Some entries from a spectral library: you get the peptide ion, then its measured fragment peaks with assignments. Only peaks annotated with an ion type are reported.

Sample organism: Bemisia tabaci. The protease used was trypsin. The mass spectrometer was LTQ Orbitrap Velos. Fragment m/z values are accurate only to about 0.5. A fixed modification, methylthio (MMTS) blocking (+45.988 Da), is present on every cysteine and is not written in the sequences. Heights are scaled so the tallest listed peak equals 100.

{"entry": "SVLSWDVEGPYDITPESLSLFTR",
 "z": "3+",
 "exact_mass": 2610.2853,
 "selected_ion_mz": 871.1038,
 "x": [525.37,575.71,623.28,731.46,736.42,769.29,781.93,823.42,839.50,848.57,898.40,913.09,916.34,938.32,962.55,986.05,994.83,1031.46,1038.60,1049.45,1050.44,1150.38,1151.51,1156.51,1168.59,1348.49,1461.61,1562.54,1563.64],
 "abundance": [62,13,30,19,16,14,47,18,29,42,21,24,27,16,17,28,12,17,24,100,40,29,15,13,34,15,15,38,16],
 "ann": ["y9 2+","y10 2+","y5","b13 2+","y6","b7-H2O","b14 2+","y7","y15-H2O 2+","y15 2+","b8-H2O","y16 2+","b8","b17 2+","y17 2+","b18-H2O 2+","b18 2+","y9-H2O","b19 2+","y9","y9 iso1","y10","y10 iso1","y20 2+","b21 2+","b12","b13","b14","b14 iso1"]}
Match confidence: almost certain

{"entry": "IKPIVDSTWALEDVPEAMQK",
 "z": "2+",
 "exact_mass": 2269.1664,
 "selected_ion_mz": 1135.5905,
 "x": [477.30,666.45,703.33,704.43,802.35,917.37,1014.99,1040.34,1041.53,1046.35,1047.38,1111.45,1159.46,1160.47,1230.42,1231.46,1353.55,1416.48,1417.48,1468.61,1469.63,1517.49,1567.64,1568.62,1604.52,1605.54,1719.59,1720.53],
 "abundance": [21,11,100,13,59,30,62,20,14,58,24,31,38,16,65,27,20,39,16,28,21,19,79,51,39,20,24,19],
 "ann": ["y4","b6","y6","y6 iso1","y7","y8","y18 2+","b9","b9 iso1","y9","y9 iso1","b10","y10","y10 iso1","y11","y11 iso1","b12","y12","y12 iso1","b13","b13 iso1","y13","b14","b14 iso1","y14","y14 iso1","y15","y15 iso1"]}
Match confidence: almost certain